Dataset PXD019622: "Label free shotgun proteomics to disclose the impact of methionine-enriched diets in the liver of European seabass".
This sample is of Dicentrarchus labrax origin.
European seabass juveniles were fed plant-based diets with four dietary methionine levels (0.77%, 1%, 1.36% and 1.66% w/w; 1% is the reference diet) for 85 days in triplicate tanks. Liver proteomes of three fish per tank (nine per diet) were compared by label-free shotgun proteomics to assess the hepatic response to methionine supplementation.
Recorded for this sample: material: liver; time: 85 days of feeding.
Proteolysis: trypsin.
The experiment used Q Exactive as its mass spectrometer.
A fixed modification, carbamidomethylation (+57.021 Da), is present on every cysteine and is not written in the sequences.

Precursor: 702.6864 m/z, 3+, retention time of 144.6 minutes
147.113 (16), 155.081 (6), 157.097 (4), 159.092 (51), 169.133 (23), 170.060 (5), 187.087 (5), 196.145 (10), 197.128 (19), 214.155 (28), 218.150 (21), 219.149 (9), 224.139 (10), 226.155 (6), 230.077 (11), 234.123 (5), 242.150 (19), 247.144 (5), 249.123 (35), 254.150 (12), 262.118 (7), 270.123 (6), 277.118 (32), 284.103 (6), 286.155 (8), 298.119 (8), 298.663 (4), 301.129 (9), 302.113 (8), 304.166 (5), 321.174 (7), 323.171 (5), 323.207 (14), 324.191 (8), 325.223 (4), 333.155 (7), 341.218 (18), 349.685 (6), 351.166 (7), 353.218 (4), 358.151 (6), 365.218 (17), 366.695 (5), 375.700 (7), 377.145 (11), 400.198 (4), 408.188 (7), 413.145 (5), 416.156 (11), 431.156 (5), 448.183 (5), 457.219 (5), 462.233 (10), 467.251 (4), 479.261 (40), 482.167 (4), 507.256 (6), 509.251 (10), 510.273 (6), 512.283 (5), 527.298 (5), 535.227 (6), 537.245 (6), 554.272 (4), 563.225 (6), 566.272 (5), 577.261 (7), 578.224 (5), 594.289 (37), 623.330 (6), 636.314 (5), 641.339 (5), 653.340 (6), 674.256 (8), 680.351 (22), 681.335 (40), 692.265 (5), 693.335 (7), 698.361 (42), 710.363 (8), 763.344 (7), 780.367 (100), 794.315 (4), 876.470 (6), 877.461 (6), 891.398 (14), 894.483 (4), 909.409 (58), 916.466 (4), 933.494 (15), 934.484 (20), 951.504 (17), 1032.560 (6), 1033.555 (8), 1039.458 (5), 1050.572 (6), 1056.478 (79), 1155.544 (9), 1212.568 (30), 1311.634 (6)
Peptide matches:
#1 QIVWNGPVGVFEWDNFAK, near certain, 99%
Modified residues: none
Formula: C101H140N24O26
Precursor mass error: +0.1 ppm
Bond coverage: 16 of 17
Protein match: Phosphoglycerate kinase (pgk1, A0A8C4IFY6)
Organism: Dicentrarchus labrax
Residues whose order the peaks leave open: Q1-I2
Peaks accounted for:
ion	m/z
y1+	147.113
internal GP	155.081
internal VG	157.097
imm. W	159.092
internal PV-CO	169.133
internal PV	197.128
a2+	214.155
y2+	218.150
internal VF-CO	219.149
b2-H2O+	224.139
internal DN	230.077
internal NF-CO	234.123
b2+	242.150
internal VF	247.144
internal FE-CO	249.123
internal GPV	254.150
internal NF	262.118
internal FE	277.118
internal VW	286.155
internal WN	301.129
internal WD	302.113
internal GVF	304.166
b3-H2O+	323.207
b3-NH3+	324.191
internal NFA	333.155
b3+	341.218
internal PVGV	353.218
internal WNG	358.151
y3+	365.218
internal DNF	377.145
internal VWN	400.198
internal EWD-H2O	413.145
internal WDN	416.156
internal EWD	431.156
internal DNFA	448.183
internal VWNG	457.219
y4-NH3+	462.233
y4+	479.261
b4-NH3+	510.273
b4+	527.298
internal WDNF	563.225
y5-NH3+	577.261
internal FEWD	578.224
y5+	594.289
b5-H2O+	623.330
b5+	641.339
b6-H2O+	680.351
b6-NH3+	681.335
b6+	698.361
y6-NH3+	763.344
y6+	780.367
b8-H2O+	876.470
b8-NH3+	877.461
y7-H2O+	891.398
b8+	894.483
y7+	909.409
b9-H2O+	933.494
b9-NH3+	934.484
b9+	951.504
b10-H2O+	1032.560
b10-NH3+	1033.555
y8-NH3+	1039.458
b10+	1050.572
y8+	1056.478
y9+	1155.544
y10+	1212.568
y11+	1311.634